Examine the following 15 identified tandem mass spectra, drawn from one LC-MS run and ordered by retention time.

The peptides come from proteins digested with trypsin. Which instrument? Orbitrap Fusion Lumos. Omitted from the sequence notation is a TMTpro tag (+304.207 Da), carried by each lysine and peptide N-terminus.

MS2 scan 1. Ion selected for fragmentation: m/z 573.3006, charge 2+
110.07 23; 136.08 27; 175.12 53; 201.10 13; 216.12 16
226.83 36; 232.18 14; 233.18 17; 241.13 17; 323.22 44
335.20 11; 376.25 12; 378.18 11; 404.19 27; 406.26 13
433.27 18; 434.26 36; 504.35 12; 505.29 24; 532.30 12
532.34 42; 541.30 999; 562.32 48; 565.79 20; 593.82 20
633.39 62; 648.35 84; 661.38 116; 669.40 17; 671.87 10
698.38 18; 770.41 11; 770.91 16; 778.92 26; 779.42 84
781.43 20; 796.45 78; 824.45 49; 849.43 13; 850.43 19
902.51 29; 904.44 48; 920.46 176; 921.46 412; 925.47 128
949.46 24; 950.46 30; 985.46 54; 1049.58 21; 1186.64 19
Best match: EAGVYM[Oxidation]R
Confidence: 0.90
Theoretical neutral mass: 1144.5871 Da
Intensity explained: 51%
Annotation: 136.08 is immonium Y | 175.12 is y1 | 406.26 is a1 | 434.26 is b1 | 505.29 is b2 | 541.30 is precursor-CH4SO^2 | 562.32 is b3 | 633.39 is a4 | 648.35 is y6-CH4SO | 661.38 is b4 | 796.45 is a5 | 824.45 is b5

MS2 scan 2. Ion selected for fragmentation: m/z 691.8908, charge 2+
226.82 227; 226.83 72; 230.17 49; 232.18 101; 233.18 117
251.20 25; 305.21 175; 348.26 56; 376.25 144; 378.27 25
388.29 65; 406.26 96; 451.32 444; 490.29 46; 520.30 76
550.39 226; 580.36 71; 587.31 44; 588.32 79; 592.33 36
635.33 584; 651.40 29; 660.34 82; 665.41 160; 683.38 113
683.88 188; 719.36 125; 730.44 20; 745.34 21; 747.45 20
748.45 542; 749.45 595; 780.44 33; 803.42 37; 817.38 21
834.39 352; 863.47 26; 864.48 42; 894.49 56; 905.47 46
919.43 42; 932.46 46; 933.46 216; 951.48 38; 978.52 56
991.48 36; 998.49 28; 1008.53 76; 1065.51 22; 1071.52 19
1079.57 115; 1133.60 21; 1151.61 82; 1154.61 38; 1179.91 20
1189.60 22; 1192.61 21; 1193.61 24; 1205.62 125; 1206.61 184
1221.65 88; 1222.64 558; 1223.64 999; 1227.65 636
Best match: TNDPAEK
Confidence: 0.99
Theoretical neutral mass: 1381.7698 Da
Intensity explained: 26%
Annotation: 305.21 is cleaved tag | 378.27 is a1 | 406.26 is b1 | 451.32 is y1 | 520.30 is b2 | 580.36 is y2 | 635.33 is b3 | 651.40 is y3 | 683.38 is precursor-NH3^2 | 730.44 is y4-H2O | 748.45 is y4 | 803.42 is b5 | 863.47 is y5 | 932.46 is b6

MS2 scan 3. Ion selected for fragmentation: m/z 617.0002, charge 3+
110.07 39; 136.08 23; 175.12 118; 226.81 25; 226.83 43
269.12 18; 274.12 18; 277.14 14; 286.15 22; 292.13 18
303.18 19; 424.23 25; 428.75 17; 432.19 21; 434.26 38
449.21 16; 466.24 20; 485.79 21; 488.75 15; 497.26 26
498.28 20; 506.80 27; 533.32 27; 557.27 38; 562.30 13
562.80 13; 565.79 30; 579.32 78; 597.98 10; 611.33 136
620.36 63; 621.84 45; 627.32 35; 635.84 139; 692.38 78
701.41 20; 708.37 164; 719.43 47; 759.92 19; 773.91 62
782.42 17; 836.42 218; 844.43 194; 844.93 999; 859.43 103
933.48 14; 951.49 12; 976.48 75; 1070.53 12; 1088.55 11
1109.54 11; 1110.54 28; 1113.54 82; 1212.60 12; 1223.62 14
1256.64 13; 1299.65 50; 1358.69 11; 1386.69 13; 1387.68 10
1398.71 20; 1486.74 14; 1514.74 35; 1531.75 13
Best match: EVSVHREEIYQR
Confidence: 0.99
Theoretical neutral mass: 1847.9815 Da
Intensity explained: 44%
Annotation: 110.07 is immonium H | 136.08 is immonium Y | 175.12 is y1 | 286.15 is y2-NH3 | 292.13 is int. YQ | 303.18 is y2 | 428.75 is b5^2 | 434.26 is b1 | 449.21 is y3-NH3 | 466.24 is y3 | 488.75 is y7-NH3^2 | 497.26 is y7^2 | 498.28 is b6-NH3^2 | 506.80 is b6^2 | 533.32 is b2 | 557.27 is y8-NH3^2 | 562.30 is y4-NH3 | 562.80 is b7-NH3^2 | 565.79 is y8^2 | 579.32 is y4 | 611.33 is precursor-NH3^3 | 620.36 is b3 | 627.32 is b8-NH3^2 | 635.84 is b8^2 | 692.38 is b9^2 | 701.41 is b4-H2O | 708.37 is y5 | 719.43 is b4 | 773.91 is b10^2 | 976.48 is y7-NH3 | 1113.54 is y8-NH3 | 1212.60 is y9-NH3 | 1299.65 is y10-NH3 | 1398.71 is y11-NH3

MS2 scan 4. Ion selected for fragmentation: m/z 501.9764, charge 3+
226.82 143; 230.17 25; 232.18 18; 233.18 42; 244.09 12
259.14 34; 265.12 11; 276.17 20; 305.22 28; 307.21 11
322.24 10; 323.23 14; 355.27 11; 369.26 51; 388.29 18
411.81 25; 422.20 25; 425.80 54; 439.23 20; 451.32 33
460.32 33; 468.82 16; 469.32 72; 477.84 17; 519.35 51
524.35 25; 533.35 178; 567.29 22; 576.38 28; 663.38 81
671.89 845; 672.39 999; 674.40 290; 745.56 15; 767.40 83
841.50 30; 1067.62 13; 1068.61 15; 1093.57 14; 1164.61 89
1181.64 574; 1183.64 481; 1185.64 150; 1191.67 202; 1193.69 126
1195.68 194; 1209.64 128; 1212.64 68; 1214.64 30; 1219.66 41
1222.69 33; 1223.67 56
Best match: KISQYTR
Confidence: 0.90
Theoretical neutral mass: 1502.9066 Da
Intensity explained: 12%
Annotation: 259.14 is y2-NH3 | 276.17 is y2 | 305.22 is cleaved tag | 369.26 is b1^2 | 422.20 is y3-NH3 | 425.80 is b2^2 | 439.23 is y3 | 460.32 is b3-H2O^2 | 469.32 is b3^2 | 524.35 is b4-H2O^2 | 533.35 is b4^2 | 567.29 is y4 | 767.40 is y6

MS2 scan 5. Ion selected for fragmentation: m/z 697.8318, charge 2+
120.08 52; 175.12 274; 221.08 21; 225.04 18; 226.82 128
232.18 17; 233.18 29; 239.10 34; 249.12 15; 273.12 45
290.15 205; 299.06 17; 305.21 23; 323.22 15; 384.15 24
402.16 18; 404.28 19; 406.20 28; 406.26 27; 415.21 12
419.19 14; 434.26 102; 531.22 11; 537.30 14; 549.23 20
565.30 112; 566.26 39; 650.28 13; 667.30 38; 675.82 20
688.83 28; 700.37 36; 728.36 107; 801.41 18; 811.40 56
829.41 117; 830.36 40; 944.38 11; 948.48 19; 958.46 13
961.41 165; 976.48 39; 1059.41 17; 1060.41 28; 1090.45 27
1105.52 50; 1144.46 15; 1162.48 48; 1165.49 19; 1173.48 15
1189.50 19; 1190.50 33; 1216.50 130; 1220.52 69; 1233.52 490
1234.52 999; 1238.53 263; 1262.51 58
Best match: EMYTFEDR
Confidence: 0.99
Theoretical neutral mass: 1393.6509 Da
Intensity explained: 39%
Annotation: 120.08 is immonium F | 175.12 is y1 | 273.12 is y2-NH3 | 290.15 is y2 | 305.21 is cleaved tag | 402.16 is y3-NH3 | 406.26 is a1 | 419.19 is y3 | 434.26 is b1 | 537.30 is a2 | 549.23 is y4-NH3 | 565.30 is b2 | 566.26 is y4 | 650.28 is y5-NH3 | 667.30 is y5 | 688.83 is precursor-H2O^2 | 700.37 is a3 | 728.36 is b3 | 801.41 is a4 | 811.40 is b4-H2O | 829.41 is b4 | 830.36 is y6 | 944.38 is y7-NH3 | 948.48 is a5 | 958.46 is b5-H2O | 961.41 is y7 | 976.48 is b5 | 1105.52 is b6

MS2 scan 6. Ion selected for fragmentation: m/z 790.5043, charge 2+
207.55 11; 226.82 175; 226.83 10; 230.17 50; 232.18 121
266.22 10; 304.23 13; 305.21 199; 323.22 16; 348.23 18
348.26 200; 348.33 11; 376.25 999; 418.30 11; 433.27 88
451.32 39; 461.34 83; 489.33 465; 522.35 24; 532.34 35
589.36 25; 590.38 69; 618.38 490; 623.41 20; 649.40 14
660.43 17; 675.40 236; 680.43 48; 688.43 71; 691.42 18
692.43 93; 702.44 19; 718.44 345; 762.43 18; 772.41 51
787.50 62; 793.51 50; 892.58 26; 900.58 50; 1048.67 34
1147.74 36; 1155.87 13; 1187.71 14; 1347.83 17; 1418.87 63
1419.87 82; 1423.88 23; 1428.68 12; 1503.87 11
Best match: QVGVVLGTAK
Confidence: 0.90
Theoretical neutral mass: 1578.9954 Da
Intensity explained: 18%
Annotation: 305.21 is cleaved tag | 433.27 is b1 | 451.32 is y1 | 522.35 is y2 | 532.34 is b2 | 589.36 is b3 | 623.41 is y3 | 660.43 is a4 | 680.43 is y4 | 688.43 is b4 | 787.50 is b5 | 793.51 is y5 | 892.58 is y6 | 900.58 is b6 | 1048.67 is y8 | 1147.74 is y9

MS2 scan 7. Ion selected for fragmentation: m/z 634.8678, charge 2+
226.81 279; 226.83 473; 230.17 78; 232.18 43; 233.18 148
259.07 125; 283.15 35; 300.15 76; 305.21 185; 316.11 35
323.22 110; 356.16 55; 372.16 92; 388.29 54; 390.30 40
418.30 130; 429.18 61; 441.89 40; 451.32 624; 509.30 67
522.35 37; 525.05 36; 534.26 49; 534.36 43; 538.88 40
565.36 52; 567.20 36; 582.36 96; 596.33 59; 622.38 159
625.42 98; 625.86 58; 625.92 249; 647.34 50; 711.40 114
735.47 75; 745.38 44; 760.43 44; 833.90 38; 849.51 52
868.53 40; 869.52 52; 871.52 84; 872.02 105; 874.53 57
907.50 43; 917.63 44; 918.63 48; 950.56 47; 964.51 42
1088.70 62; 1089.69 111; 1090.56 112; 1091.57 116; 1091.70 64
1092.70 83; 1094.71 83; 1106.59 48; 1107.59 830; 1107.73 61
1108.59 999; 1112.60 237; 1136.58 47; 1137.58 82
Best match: GFLIGGTSGR
Confidence: 0.90
Theoretical neutral mass: 1267.7209 Da
Intensity explained: 11%
Annotation: 305.21 is cleaved tag | 509.30 is b2 | 534.26 is y6 | 622.38 is b3 | 625.86 is precursor-H2O^2 | 647.34 is y7 | 735.47 is b4 | 760.43 is y8 | 849.51 is b6 | 907.50 is y9 | 950.56 is b7

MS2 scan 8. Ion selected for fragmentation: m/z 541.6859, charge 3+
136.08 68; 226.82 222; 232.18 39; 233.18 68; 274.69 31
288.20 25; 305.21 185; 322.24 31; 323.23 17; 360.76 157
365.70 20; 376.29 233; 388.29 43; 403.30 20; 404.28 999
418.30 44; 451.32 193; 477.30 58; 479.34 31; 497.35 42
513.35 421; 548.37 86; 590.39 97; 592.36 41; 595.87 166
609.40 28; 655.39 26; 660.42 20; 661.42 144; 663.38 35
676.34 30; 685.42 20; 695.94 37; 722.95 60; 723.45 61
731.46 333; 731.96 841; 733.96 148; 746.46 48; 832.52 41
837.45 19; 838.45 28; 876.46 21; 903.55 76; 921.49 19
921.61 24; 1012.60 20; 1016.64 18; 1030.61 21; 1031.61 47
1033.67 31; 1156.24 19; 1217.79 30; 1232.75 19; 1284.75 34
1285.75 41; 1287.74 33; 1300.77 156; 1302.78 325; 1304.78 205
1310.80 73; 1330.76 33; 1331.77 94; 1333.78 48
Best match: TALAIELRK
Confidence: 0.90
Theoretical neutral mass: 1622.0376 Da
Intensity explained: 16%
Annotation: 305.21 is cleaved tag | 360.76 is y3^2 | 451.32 is y1 | 477.30 is b2 | 590.39 is b3 | 609.40 is y8^2 | 661.42 is b4 | 832.52 is y4-NH3 | 903.55 is b6 | 1016.64 is b7 | 1033.67 is y6 | 1217.79 is y8

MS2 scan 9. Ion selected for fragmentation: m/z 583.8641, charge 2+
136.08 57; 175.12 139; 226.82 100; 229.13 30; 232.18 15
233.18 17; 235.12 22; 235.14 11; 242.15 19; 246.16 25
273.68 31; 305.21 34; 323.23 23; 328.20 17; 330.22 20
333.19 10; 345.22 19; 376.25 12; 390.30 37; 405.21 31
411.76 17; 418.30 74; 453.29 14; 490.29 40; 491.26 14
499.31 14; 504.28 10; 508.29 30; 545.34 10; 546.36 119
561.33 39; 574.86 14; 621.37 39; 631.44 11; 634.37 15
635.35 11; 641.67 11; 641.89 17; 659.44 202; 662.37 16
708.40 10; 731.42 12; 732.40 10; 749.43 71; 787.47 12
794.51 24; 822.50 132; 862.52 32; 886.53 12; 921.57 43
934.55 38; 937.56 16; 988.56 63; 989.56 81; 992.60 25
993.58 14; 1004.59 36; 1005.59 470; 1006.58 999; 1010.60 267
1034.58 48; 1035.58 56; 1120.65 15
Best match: IQLYVAR
Confidence: 0.99
Theoretical neutral mass: 1165.7144 Da
Intensity explained: 31%
Annotation: 136.08 is immonium Y | 175.12 is y1 | 229.13 is y2-NH3 | 246.16 is y2 | 305.21 is cleaved tag | 328.20 is y3-NH3 | 345.22 is y3 | 390.30 is a1 | 405.21 is int. QLY | 418.30 is b1 | 491.26 is y4-NH3 | 504.28 is int. QLYV | 508.29 is y4 | 546.36 is b2 | 574.86 is precursor-H2O^2 | 621.37 is y5 | 631.44 is a3 | 659.44 is b3 | 732.40 is y6-NH3 | 749.43 is y6 | 794.51 is a4 | 822.50 is b4 | 921.57 is b5 | 992.60 is b6

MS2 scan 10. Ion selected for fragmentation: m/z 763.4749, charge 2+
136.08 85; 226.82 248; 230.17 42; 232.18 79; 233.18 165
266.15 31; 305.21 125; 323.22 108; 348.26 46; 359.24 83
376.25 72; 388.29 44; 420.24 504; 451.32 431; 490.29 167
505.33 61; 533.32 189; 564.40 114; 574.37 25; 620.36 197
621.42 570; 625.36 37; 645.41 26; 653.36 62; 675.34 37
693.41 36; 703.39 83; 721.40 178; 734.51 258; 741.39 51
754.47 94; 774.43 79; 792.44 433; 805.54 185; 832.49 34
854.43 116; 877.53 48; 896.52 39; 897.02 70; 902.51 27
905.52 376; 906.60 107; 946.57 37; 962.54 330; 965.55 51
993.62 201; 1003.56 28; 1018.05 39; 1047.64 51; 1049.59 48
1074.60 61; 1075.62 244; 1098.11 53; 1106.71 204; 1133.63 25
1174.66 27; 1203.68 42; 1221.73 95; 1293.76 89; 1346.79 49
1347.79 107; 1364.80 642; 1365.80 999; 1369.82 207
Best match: DISTALGLK
Confidence: 0.99
Theoretical neutral mass: 1524.9372 Da
Intensity explained: 53%
Annotation: 305.21 is cleaved tag | 420.24 is b1 | 451.32 is y1 | 505.33 is a2 | 533.32 is b2 | 564.40 is y2 | 620.36 is b3 | 621.42 is y3 | 693.41 is a4 | 703.39 is b4-H2O | 721.40 is b4 | 734.51 is y4 | 754.47 is precursor-H2O^2 | 774.43 is b5-H2O | 792.44 is b5 | 805.54 is y5 | 877.53 is a6 | 905.52 is b6 | 962.54 is b7 | 993.62 is y7 | 1047.64 is a8 | 1075.62 is b8 | 1106.71 is y8

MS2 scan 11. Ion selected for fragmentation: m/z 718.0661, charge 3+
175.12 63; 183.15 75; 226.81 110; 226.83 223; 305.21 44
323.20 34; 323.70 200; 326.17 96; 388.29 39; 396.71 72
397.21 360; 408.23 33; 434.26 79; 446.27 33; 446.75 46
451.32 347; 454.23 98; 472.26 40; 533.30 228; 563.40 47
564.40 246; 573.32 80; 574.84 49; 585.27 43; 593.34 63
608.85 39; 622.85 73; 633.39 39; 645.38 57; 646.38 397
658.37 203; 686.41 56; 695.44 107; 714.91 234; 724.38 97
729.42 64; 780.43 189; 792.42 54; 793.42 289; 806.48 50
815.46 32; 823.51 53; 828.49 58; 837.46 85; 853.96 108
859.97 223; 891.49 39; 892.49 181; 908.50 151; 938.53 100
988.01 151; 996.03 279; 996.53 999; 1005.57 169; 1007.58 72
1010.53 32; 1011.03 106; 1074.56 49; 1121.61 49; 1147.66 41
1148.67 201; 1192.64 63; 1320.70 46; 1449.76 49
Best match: ELREQANVALMFLTGR
Confidence: 0.99
Theoretical neutral mass: 2151.1795 Da
Intensity explained: 27%
Annotation: 175.12 is y1 | 305.21 is cleaved tag | 408.23 is b4-NH3^2 | 434.26 is b1 | 446.27 is y4 | 472.26 is b5-NH3^2 | 573.32 is b7^2 | 593.34 is y5 | 622.85 is b8^2 | 658.37 is b9^2 | 686.41 is b3-NH3 | 714.91 is b10^2 | 724.38 is y6 | 780.43 is b11^2 | 815.46 is b4-NH3 | 837.46 is y7 | 853.96 is b12^2 | 859.97 is y15^2 | 908.50 is y8 | 1007.58 is y9 | 1121.61 is y10 | 1192.64 is y11 | 1320.70 is y12 | 1449.76 is y13

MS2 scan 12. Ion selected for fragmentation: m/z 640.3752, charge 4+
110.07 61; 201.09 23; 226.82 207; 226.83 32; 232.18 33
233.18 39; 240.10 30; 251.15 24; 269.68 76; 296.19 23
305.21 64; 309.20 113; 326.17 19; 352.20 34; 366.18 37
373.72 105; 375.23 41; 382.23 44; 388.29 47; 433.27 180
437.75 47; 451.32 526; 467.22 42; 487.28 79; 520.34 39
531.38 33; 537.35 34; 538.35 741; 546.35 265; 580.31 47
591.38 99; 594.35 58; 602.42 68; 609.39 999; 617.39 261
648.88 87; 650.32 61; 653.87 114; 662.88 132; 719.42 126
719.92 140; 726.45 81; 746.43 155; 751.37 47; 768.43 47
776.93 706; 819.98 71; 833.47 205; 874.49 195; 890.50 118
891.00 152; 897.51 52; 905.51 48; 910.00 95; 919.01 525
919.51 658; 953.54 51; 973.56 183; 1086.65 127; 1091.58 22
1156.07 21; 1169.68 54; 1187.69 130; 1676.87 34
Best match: QLAEQVLTHLDLNGIASK
Confidence: 0.99
Theoretical neutral mass: 2557.4725 Da
Intensity explained: 82%
Annotation: 110.07 is immonium H | 201.09 is int. AE | 251.15 is int. HL | 269.68 is y2^2 | 296.19 is y3-H2O^2 | 305.21 is cleaved tag | 352.20 is int. LTH | 366.18 is int. HLD | 433.27 is b1 | 451.32 is y1 | 467.22 is int. THLD | 520.34 is y2-H2O | 538.35 is y2 | 546.35 is b2 | 591.38 is y3-H2O | 609.39 is y3 | 617.39 is b3 | 653.87 is b9-H2O^2 | 662.88 is b9^2 | 719.42 is b10^2 | 719.92 is b10^2 isotope | 746.43 is b4 | 768.43 is b11-NH3^2 | 776.93 is b11^2 | 833.47 is b12^2 | 874.49 is b5 | 890.50 is b13^2 | 891.00 is b13^2 isotope | 910.00 is b14-H2O^2 | 919.01 is b14^2 | 919.51 is b14^2 isotope | 973.56 is b6 | 1086.65 is b7 | 1169.68 is b8-H2O | 1187.69 is b8

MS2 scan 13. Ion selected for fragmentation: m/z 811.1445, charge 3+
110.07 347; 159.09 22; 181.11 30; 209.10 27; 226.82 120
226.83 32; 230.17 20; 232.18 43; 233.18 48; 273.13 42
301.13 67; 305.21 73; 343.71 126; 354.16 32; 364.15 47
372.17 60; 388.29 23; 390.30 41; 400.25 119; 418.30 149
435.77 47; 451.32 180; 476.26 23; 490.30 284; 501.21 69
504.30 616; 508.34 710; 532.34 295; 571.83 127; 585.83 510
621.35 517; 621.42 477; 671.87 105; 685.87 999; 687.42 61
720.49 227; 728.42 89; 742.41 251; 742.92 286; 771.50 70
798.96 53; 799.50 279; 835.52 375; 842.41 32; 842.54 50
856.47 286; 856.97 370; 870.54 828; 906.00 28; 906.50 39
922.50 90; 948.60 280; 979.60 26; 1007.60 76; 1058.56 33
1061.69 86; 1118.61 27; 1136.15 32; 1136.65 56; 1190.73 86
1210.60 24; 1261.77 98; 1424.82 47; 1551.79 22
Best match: INPGLAHYAEIIDVLGK
Confidence: 0.99
Theoretical neutral mass: 2430.4132 Da
Intensity explained: 85%
Annotation: 110.07 is immonium H | 181.11 is int. AH-CO | 209.10 is int. AH | 273.13 is int. HY-CO | 301.13 is int. HY | 305.21 is cleaved tag | 364.15 is int. YAE | 372.17 is int. AHY | 390.30 is a1 | 418.30 is b1 | 451.32 is y1 | 476.26 is int. PGLAH | 501.21 is int. HYAE | 504.30 is b7^2 | 508.34 is y2 | 532.34 is b2 | 585.83 is b8^2 | 621.35 is b9^2 | 621.42 is y3 | 685.87 is b10^2 | 720.49 is y4 | 742.41 is b11^2 | 742.92 is b11^2 isotope | 771.50 is a5 | 798.96 is b12^2 | 799.50 is b5 | 835.52 is y5 | 842.54 is a6 | 856.47 is b13^2 | 856.97 is b13^2 isotope | 870.54 is b6 | 906.00 is b14^2 | 906.50 is b14^2 isotope | 948.60 is y6 | 979.60 is a7 | 1007.60 is b7 | 1061.69 is y7 | 1190.73 is y8 | 1261.77 is y9 | 1424.82 is y10

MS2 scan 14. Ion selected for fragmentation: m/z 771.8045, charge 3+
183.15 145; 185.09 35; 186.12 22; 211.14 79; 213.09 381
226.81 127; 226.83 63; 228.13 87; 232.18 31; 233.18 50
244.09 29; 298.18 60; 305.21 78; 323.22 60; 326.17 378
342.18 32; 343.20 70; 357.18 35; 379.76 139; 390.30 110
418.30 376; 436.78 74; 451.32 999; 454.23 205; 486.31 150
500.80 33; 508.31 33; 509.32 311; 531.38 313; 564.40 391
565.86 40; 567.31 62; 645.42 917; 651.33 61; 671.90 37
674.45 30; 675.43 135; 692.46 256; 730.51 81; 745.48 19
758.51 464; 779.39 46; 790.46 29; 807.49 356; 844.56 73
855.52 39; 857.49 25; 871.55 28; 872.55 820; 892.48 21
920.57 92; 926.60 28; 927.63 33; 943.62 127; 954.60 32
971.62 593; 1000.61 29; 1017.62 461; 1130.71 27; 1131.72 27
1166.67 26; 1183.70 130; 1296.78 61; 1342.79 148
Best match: ILNINVPDLPLDQIK
Confidence: 0.99
Theoretical neutral mass: 2312.3965 Da
Intensity explained: 89%
Annotation: 183.15 is int. LP-CO | 185.09 is int. PD-CO | 211.14 is int. LP | 213.09 is int. PD | 228.13 is int. LN | 244.09 is int. DQ | 305.21 is cleaved tag | 326.17 is int. PDL | 342.18 is int. NIN | 357.18 is int. LDQ | 390.30 is a1 | 418.30 is b1 | 451.32 is y1 | 454.23 is int. PLDQ | 500.80 is y6-NH3^2 | 509.32 is y6^2 | 531.38 is b2 | 564.40 is y2 | 565.86 is y7^2 | 567.31 is int. PLDQI | 645.42 is b3 | 651.33 is int. PDLPLD | 671.90 is y9^2 | 674.45 is y3-H2O | 675.43 is y3-NH3 | 692.46 is y3 | 730.51 is a4 | 758.51 is b4 | 790.46 is y4-NH3 | 807.49 is y4 | 844.56 is a5 | 855.52 is b5-NH3 | 872.55 is b5 | 920.57 is y5 | 943.62 is a6 | 954.60 is b6-NH3 | 971.62 is b6 | 1017.62 is y6 | 1130.71 is y7 | 1131.72 is y7 isotope | 1166.67 is b8-NH3 | 1183.70 is b8 | 1296.78 is b9 | 1342.79 is y9

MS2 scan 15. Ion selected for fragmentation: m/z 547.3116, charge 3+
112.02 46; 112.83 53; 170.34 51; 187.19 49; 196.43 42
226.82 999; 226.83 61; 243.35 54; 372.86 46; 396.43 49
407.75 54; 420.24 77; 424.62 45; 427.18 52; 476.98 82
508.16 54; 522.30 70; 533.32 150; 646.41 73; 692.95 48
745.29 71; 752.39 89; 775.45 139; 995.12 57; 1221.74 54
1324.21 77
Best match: DLIELTESLFR
Confidence: 0.99
Theoretical neutral mass: 1638.9153 Da
Intensity explained: 23%
Annotation: 420.24 is b1 | 522.30 is y4 | 533.32 is b2 | 646.41 is b3 | 752.39 is y6 | 775.45 is b4